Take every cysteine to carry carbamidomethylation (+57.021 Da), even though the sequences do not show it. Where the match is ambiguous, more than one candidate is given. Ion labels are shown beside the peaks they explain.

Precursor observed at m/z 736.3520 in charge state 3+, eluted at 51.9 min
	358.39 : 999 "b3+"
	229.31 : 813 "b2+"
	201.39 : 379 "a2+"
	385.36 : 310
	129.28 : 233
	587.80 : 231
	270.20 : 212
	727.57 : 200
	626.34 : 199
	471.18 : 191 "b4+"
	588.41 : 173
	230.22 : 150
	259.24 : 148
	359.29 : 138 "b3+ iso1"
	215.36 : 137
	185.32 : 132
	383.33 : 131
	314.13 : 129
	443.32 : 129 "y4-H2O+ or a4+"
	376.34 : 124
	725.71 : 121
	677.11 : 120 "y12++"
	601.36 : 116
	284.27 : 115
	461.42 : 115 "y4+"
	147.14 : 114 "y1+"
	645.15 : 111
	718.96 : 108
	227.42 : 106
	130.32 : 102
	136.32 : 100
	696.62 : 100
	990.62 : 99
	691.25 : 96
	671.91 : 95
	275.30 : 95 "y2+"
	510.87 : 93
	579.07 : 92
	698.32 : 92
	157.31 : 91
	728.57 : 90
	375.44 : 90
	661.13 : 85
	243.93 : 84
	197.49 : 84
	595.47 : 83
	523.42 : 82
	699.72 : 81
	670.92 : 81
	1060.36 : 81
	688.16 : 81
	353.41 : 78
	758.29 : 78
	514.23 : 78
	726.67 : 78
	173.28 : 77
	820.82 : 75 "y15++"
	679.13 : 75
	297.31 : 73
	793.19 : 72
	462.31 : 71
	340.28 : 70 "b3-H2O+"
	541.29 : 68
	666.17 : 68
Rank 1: VEELPGDN[+0.9840]GVEFTQDDSVKK
Assignment confidence: 0.70
Could also be: VEELPGDNGVEFTQ[+0.9840]DDSVKK, 0.10; VEELPGDNGVEFTQDDSVKK as its M+1 isotope, 0.05
From protein: F-box only protein 2 (Fbxo2, Q80UW2) | Position in protein: 152-171 | Measured neutral mass: 2206.034 Da

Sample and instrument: The sample is from Mus musculus. Recorded for this sample: material: retina; genotype: RhoP23H/WT heterozygous; health: retinitis pigmentosa model (autosomal dominant). Protease for the digest: trypsin. The fragmentation method was HCD, and the measurements were made on Orbitrap Fusion Lumos. MS2 resolution: low (0.5 m/z tolerance).